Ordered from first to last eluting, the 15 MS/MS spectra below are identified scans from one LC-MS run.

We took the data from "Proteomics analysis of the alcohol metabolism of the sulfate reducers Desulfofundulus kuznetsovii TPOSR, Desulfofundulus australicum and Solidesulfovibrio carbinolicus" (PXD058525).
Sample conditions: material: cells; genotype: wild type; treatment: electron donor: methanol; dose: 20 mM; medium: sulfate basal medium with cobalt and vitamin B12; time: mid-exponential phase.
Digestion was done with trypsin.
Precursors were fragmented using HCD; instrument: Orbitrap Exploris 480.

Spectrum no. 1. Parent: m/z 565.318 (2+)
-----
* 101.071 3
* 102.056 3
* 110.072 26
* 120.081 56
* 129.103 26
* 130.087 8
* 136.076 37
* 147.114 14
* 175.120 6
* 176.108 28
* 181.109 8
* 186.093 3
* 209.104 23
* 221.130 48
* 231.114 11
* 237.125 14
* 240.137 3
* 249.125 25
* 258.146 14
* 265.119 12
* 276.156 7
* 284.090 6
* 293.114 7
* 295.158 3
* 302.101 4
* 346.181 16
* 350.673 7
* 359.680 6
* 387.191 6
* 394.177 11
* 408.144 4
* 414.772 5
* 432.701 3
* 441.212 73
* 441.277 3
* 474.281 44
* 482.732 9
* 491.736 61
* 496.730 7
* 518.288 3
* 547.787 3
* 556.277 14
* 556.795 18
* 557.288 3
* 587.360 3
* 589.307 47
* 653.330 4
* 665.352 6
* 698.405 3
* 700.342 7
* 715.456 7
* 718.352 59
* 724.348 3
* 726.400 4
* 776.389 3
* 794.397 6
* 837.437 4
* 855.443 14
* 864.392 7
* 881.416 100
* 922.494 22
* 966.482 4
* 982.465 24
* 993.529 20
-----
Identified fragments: Q immonium 101.071, a1+ 102.056, y1-H2O+ 129.103, y1-NH3+ 130.087, y1+ 147.114, y2-NH3+ 258.146, b3-H2O+ 284.090, b3+ 302.101, y7++ 414.772, prec-NH3++ 556.795, y5+ 587.360, b6-H2O+ 653.330, y6+ 715.456, b8-H2O+ 837.437, b8+ 855.443, b9-NH3+ 966.482
Leading candidate: EGDIKQIAQK [high, 90%]
Matched intensity: 13%
Bond coverage: 5 of 9
Order not shown by the fragments: E1-D3, Q6-A8
Another precursor seems to contribute: HAKEFLEEK (2+), giving b2+ 209.104, y2+ 276.156, y4+ 518.288, y5+ 665.352, b6+ 726.400, y6+ 794.397, y7+ 922.494, y8+ 993.529

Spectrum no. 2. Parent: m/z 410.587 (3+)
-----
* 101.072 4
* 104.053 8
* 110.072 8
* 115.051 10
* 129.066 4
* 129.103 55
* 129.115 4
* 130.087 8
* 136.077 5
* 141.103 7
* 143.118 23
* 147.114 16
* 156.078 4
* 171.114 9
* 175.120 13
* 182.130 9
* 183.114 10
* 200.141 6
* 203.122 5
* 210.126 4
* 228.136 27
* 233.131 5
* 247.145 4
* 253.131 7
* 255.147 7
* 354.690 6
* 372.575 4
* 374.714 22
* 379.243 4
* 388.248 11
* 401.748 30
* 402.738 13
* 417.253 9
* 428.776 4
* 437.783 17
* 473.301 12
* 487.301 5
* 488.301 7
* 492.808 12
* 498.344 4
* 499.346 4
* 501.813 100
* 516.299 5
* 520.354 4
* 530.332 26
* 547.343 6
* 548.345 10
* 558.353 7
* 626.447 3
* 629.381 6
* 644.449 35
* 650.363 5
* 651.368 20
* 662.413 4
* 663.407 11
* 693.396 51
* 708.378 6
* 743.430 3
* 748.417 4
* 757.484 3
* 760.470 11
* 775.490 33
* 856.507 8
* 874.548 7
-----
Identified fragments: M immonium 104.053, b2+ 115.051, y1-H2O+ 129.103, y1-NH3+ 130.087, y1+ 147.114, a3+ 200.141, b3-H2O+ 210.126, b3+ 228.136, y11+++ 372.575, y7++ 388.248, y8++ 437.783, y9++ 473.301, y10++ 501.813, y11++ 558.353, y6+ 644.449, y7+ 775.490
Leading candidate: GGLGAVMGAKKIK [very high, 99%]
Matched intensity: 44%
Bond coverage: 7 of 12
Order not shown by the fragments: G8-I12

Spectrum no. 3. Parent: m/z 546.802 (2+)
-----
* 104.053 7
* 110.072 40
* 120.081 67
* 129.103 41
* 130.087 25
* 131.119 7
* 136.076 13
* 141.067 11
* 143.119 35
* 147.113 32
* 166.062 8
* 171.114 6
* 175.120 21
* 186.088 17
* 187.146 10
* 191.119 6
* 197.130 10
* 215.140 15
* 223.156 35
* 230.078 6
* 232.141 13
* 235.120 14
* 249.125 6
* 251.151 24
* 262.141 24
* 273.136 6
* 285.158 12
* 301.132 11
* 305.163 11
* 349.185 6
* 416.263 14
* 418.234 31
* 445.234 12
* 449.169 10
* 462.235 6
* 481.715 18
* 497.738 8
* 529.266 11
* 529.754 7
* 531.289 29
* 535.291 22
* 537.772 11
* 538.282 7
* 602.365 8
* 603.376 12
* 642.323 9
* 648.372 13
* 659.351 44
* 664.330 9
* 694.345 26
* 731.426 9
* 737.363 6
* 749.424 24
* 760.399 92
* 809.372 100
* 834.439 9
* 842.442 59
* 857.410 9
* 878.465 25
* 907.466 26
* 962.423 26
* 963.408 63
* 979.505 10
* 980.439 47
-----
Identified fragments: y1+ 175.120, a2+ 187.146, b2-H2O+ 197.130, b2+ 215.140, y3+ 349.185, b4+ 445.234, y5+ 535.291, prec-NH3++ 538.282, y6+ 648.372, y7+ 749.424, y8+ 878.465, y9+ 979.505
Leading candidate: LTETLSVSSR [high, 90%]
Matched intensity: 13%
Bond coverage: 7 of 9
Order not shown by the fragments: S6-V7

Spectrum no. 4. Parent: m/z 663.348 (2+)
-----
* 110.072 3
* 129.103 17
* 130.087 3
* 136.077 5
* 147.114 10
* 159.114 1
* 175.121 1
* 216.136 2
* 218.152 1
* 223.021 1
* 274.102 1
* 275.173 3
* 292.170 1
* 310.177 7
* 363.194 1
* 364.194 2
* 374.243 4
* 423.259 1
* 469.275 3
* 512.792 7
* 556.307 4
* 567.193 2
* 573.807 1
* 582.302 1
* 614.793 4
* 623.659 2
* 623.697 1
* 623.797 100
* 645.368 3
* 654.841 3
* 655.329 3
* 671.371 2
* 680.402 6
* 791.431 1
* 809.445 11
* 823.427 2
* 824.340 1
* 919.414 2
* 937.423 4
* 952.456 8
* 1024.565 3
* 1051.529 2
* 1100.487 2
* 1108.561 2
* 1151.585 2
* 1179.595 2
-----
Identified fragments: y1-H2O+ 129.103, y1-NH3+ 130.087, Y immonium 136.077, y1+ 147.114, y2+ 218.152, y3+ 275.173, y4+ 374.243, y6-H2O+ 556.307, prec-NH3++ 654.841, b5+ 655.329, y7+ 671.371, b7+ 823.427, b8+ 952.456, b9+ 1051.529, b10+ 1108.561, y11-H2O+ 1151.585, b11+ 1179.595
Leading candidate: RSYFTPAEVGAK [high, 90%]
Matched intensity: 29%
Bond coverage: 6 of 11
Order not shown by the fragments: R1-T5, P6-A7

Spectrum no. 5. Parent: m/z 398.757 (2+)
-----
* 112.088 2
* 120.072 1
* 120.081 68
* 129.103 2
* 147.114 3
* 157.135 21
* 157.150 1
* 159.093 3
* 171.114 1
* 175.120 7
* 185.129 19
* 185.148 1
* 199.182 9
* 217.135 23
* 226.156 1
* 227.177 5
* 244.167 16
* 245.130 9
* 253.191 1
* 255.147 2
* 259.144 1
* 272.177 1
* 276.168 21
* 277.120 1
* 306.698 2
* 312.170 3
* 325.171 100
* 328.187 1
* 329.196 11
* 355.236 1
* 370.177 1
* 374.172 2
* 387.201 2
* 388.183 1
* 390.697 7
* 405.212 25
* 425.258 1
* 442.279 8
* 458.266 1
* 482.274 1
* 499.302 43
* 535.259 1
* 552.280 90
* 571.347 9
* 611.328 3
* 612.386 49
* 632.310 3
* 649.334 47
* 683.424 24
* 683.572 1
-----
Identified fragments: R-NH3 immonium 112.088, a2+ 157.135, y1+ 175.120, b2+ 185.129, y2-NH3+ 255.147, y2+ 272.177, y6++ 306.698, y3-NH3+ 312.170, y3+ 329.196, b4+ 355.236, y4-NH3+ 425.258, y4+ 442.279, y5-NH3+ 482.274, y5+ 499.302, y6+ 612.386, y7+ 683.424
Leading candidate: LALGIGPR [very high, 99%]
Matched intensity: 30%
Bond coverage: 7 of 7
Order not shown by the fragments: none

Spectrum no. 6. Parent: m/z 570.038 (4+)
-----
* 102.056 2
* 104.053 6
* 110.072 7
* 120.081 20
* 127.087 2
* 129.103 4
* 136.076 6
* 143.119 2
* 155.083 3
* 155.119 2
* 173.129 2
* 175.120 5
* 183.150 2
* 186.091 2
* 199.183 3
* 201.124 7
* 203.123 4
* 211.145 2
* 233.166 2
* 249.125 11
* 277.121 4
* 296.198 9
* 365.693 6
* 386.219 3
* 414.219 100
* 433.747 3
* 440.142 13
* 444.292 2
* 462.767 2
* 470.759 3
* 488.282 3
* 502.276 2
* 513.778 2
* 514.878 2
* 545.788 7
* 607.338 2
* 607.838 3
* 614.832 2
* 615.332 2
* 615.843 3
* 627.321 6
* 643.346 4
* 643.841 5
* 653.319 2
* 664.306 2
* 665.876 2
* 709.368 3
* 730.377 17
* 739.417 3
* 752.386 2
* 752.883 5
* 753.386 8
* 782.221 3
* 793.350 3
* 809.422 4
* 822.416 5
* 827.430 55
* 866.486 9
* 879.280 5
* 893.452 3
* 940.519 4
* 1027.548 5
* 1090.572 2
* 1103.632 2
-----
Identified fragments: E immonium 102.056, M immonium 104.053, H immonium 110.072, Y immonium 136.076, y1+ 175.120, y4+ 488.282, b10++ 545.788, b11++ 627.321, y8+ 822.416, y9+ 893.452, b10+ 1090.572
Leading candidate: HLGRPATIDEYMAGGGYEALR [high, 90%]
Matched intensity: 12%
Bond coverage: 6 of 20
Order not shown by the fragments: H1-E10, G14-Y17, E18-L20
Another precursor seems to contribute: ISIPPLTEDR (2+), giving b2+ 201.124, y6+ 730.377, y7+ 827.430, y8+ 940.519, y9+ 1027.548

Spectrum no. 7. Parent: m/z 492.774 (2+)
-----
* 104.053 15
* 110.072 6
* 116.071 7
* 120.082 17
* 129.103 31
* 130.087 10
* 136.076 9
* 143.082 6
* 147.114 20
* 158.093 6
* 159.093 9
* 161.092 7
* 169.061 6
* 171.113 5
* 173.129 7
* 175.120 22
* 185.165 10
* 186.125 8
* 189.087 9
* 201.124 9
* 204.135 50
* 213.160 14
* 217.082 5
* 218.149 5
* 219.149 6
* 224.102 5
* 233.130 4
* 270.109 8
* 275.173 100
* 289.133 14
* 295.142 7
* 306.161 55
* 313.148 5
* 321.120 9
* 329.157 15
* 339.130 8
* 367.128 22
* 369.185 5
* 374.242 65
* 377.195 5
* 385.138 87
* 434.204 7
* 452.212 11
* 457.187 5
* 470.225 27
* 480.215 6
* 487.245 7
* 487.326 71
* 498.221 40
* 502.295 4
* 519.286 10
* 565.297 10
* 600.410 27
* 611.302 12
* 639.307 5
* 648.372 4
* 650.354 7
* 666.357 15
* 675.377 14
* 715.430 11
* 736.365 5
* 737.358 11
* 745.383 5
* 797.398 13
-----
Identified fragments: y1-H2O+ 129.103, y1-NH3+ 130.087, y1+ 147.114, b2+ 169.061, internal VA 171.113, internal LV-CO 185.165, y2-H2O+ 186.125, internal TD-CO 189.087, y2+ 204.135, internal LV 213.160, internal TD 217.082, b3+ 270.109, y3+ 275.173, b4-H2O+ 367.128, y4+ 374.242, b4+ 385.138, a5+ 470.225, b5-H2O+ 480.215, y5+ 487.326, b5+ 498.221, y6+ 600.410, b6+ 611.302, y7+ 715.430
Leading candidate: [Gln->pyro-Glu]-QGTDLLVAGK [very high, 99%]
Matched intensity: 62%
Bond coverage: 8 of 9
Order not shown by the fragments: Q1-G2

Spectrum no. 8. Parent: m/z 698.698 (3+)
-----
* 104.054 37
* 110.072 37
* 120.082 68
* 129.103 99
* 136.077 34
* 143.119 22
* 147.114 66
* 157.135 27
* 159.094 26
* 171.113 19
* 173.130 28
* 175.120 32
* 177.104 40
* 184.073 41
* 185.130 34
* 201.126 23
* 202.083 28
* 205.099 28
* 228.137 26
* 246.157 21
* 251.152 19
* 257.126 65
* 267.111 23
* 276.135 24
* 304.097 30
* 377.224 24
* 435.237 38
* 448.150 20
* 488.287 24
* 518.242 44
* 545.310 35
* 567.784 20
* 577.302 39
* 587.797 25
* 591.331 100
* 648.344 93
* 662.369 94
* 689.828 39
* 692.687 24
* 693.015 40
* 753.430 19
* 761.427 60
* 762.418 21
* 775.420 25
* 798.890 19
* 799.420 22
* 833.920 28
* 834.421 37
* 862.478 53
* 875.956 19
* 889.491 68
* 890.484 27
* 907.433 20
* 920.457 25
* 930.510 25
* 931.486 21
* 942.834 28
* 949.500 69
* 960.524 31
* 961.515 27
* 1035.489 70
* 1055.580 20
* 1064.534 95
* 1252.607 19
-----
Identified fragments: H immonium 110.072, Y immonium 136.077, a2+ 171.113, y1+ 175.120, internal VAG 228.137, y3+ 435.237, b9++ 518.242, b10++ 567.784, y5+ 591.331, y6+ 662.369, prec-H2O+++ 692.687, prec-NH3+++ 693.015, y9+ 889.491, b8+ 920.457, y10+ 960.524, b9+ 1035.489
Leading candidate: TPEHLNDLDVAGGLAGVPYR [high, 90%]
Matched intensity: 29%
Bond coverage: 8 of 19
Order not shown by the fragments: T1-L8, G12-L14, G16-V17, P18-Y19

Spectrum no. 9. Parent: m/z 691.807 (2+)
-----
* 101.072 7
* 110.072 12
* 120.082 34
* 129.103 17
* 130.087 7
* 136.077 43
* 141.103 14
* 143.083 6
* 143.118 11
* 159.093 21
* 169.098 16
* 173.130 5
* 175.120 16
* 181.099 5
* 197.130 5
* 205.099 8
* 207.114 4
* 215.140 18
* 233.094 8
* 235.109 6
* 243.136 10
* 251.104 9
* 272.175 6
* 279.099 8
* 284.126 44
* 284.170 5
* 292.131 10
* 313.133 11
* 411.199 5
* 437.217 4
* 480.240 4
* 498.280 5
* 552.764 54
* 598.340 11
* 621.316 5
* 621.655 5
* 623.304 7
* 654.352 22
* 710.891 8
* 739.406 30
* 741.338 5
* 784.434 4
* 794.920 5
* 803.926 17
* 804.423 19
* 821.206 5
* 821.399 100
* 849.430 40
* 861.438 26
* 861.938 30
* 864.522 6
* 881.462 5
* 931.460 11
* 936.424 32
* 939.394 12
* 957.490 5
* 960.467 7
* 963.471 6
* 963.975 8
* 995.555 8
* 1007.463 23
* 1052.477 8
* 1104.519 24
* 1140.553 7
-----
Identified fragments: F immonium 120.082, Y immonium 136.077, internal PA-CO 141.103, W immonium 159.093, internal PA 169.098, y1+ 175.120, a2+ 251.104, b2+ 279.099, internal DPA 284.126, y6++ 411.199, y3+ 437.217, y9++ 552.764, y4+ 623.304, y6+ 821.399, y7+ 936.424, y8+ 1007.463, y9+ 1104.519
Leading candidate: YDPADPTWFDR [very high, 99%]
Matched intensity: 48%
Bond coverage: 7 of 10
Order not shown by the fragments: Y1-D2, P6-T7, F9-D10

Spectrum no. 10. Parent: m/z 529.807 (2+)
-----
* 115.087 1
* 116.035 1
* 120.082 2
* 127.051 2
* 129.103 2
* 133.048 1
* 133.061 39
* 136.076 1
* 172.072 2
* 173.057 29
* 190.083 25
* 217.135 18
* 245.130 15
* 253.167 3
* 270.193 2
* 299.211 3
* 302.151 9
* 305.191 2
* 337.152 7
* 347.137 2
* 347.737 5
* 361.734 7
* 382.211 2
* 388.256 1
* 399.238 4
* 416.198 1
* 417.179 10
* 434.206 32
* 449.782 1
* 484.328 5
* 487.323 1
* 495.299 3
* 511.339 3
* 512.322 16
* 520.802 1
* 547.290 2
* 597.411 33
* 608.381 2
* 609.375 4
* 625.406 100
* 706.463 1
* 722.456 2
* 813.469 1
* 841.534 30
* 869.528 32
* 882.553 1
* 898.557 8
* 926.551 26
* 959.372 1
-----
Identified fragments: y1-NH3+ 116.035, F immonium 120.082, y1+ 133.061, y2-H2O+ 172.072, y2-NH3+ 173.057, y2+ 190.083, internal PF-CO 217.135, internal PF 245.130, b2-NH3+ 253.167, b2+ 270.193, internal PFG 302.151, y3+ 337.152, b6++ 361.734, b3-NH3+ 382.211, b3+ 399.238, y4-H2O+ 416.198, y4-NH3+ 417.179, y4+ 434.206, a4+ 484.328, b4-NH3+ 495.299, b4+ 512.322, prec-H2O++ 520.802, y5+ 547.290, a5+ 597.411, b5-NH3+ 608.381, b5+ 625.406, b6+ 722.456, a7+ 841.534, b7+ 869.528, a8+ 898.557, b8+ 926.551
Leading candidate: LRELLPFGN [very high, 99%]
Matched intensity: 93%
Bond coverage: 7 of 8
Order not shown by the fragments: L1-R2

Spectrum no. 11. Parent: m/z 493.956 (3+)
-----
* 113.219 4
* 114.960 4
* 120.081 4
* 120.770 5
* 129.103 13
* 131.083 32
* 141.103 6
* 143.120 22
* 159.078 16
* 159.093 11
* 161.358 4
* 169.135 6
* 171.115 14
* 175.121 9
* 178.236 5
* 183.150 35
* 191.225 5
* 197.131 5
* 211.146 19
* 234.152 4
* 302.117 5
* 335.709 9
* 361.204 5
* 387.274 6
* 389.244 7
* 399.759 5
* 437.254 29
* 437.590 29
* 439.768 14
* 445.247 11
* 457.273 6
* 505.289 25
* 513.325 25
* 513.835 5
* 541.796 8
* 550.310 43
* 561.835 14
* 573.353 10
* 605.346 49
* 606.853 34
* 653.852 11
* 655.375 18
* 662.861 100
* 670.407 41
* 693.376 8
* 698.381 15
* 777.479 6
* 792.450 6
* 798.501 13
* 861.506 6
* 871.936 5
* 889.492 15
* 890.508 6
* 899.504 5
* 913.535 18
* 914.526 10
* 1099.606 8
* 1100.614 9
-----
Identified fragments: a2+ 143.120, W immonium 159.093, b2+ 171.115, y1+ 175.121, y5++ 335.709, y3+ 387.274, y6++ 399.759, y10+++ 437.254, y10+++ M+1 437.590, b8-H2O++ 445.247, y7++ 457.273, y8-NH3++ 541.796, y8++ 550.310, y4+ 573.353, y9++ 606.853, y10++ 655.375, y5+ 670.407, b7-H2O+ 792.450, y6+ 798.501, b8-H2O+ 889.492, y7+ 913.535, y8+ 1099.606, y8+ M+1 1100.614
Leading candidate: VAPLWDKPWLVR [very high, 99%]
Matched intensity: 43%
Bond coverage: 9 of 11
Order not shown by the fragments: V1-A2, L10-V11

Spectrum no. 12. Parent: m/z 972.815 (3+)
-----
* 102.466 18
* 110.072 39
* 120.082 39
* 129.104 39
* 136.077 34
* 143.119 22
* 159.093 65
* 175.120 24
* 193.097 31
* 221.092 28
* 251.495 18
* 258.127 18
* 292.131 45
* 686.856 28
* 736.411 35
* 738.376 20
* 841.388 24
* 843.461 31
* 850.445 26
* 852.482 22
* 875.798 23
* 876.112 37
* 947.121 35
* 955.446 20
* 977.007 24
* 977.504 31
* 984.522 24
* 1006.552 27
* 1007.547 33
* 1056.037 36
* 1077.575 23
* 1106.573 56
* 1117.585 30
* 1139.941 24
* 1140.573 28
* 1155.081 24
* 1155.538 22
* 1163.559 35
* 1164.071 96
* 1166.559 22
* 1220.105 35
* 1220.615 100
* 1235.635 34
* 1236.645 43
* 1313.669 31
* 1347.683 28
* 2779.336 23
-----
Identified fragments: H immonium 110.072, F immonium 120.082, Y immonium 136.077, W immonium 159.093, y1+ 175.120, a2+ 193.097, b2+ 221.092, b3+ 292.131, y12++ 686.856, b15++ 841.388, y7+ 843.461, y9+ 1077.575, y21-NH3++ 1155.081, y21++ 1163.559, y22++ 1220.105, y22++ M+1 1220.615, y11+ 1235.635, y11+ M+1 1236.645
Leading candidate: GYAWLDTGTHESLLHASSFVQAIQER [high, 90%]
Matched intensity: 44%
Bond coverage: 9 of 25
Order not shown by the fragments: G1-Y2, D6-L14, A16-S17, S18-F19, V20-E25

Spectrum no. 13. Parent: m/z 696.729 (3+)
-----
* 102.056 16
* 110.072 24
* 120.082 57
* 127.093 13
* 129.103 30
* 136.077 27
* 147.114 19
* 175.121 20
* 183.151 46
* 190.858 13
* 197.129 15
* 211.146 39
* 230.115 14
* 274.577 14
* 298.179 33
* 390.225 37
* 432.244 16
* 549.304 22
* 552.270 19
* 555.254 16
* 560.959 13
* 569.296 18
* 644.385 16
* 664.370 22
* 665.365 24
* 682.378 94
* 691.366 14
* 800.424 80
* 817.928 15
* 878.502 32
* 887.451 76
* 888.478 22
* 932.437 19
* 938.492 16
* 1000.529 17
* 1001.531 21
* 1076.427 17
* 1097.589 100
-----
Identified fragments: E immonium 102.056, y1-H2O+ 129.103, y1+ 147.114, internal LP-CO 183.151, internal PV 197.129, internal LP 211.146, a2+ 230.115, internal PLS 298.179, y4+ 432.244, y11++ 549.304, b5-NH3+ 552.270, b5+ 569.296, b6-H2O+ 664.370, b6+ 682.378, y8+ 800.424, b8+ 878.502, y9+ 887.451, y10+ 1000.529, y10+ M+1 1001.531, y11+ 1097.589
Leading candidate: QEPTLLPVLPLSPAEAGEVK [high, 90%]
Matched intensity: 66%
Bond coverage: 9 of 19
Order not shown by the fragments: Q1-L5, P7-V8, P13-A16, G17-V19

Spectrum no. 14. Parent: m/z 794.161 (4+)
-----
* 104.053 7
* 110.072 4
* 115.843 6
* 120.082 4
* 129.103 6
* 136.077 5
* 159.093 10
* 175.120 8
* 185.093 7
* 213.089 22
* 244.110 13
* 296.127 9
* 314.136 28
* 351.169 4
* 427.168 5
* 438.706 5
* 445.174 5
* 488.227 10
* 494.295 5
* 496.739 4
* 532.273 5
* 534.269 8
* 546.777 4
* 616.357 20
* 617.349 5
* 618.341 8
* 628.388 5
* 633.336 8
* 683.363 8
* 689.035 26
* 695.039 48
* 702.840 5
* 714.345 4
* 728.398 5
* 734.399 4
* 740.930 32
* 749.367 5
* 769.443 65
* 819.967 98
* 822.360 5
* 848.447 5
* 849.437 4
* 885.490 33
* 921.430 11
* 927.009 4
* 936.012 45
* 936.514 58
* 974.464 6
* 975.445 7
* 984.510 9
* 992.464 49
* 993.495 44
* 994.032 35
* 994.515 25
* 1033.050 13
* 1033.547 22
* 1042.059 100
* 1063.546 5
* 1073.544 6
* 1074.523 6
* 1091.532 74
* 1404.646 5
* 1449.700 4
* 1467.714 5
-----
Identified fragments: M immonium 104.053, H immonium 110.072, W immonium 159.093, y1+ 175.120, internal PD-CO 185.093, internal PD 213.089, b2+ 244.110, internal PDT-H2O 296.127, internal PDT 314.136, internal PDTM 445.174, b9-NH3++ 488.227, y13+++ 494.295, b9++ 496.739, internal PHEVA 534.269, y5+ 616.357, internal PHEVAV 633.336, y19+++ 695.039, b13++ 702.840, y13++ 740.930, y14++ 769.443, y15++ 819.967, b7+ 822.360, y16++ 885.490, b8+ 921.430, y17-H2O++ 927.009, y17++ 936.012, y17++ M+1 936.514, b9-H2O+ 974.464, b9-NH3+ 975.445, y18-H2O++ 984.510, b9+ 992.464, y19-H2O++ 1033.050, y19-NH3++ 1033.547, y19++ 1042.059, a10+ 1063.546, b10+ 1091.532
Leading candidate: GWNTPHEVAVPDTMTGPELLALLDVGRER [high, 90%]
Matched intensity: 77%
Bond coverage: 12 of 28
Order not shown by the fragments: G1-W2, N3-E7, P11-D12, P17-D24, V25-E28

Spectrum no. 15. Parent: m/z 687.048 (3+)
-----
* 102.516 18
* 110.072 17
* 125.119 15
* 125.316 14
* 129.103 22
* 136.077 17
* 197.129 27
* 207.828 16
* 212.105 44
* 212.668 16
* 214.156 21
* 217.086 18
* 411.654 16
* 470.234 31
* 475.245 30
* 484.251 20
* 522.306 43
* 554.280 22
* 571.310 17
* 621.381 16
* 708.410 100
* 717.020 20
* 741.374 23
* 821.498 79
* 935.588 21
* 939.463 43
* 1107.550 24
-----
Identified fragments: H immonium 110.072, Y immonium 136.077, b9-H2O++ 475.245, b9++ 484.251, y4+ 522.306, b11-H2O++ 554.280, y5+ 621.381, y6+ 708.410, y7+ 821.498, b11-H2O+ 1107.550
Leading candidate: QEHSLLSTAASLLSVYLAR [high, 90%]
Matched intensity: 49%
Bond coverage: 5 of 18
Order not shown by the fragments: Q1-A9, A10-L12, Y16-R19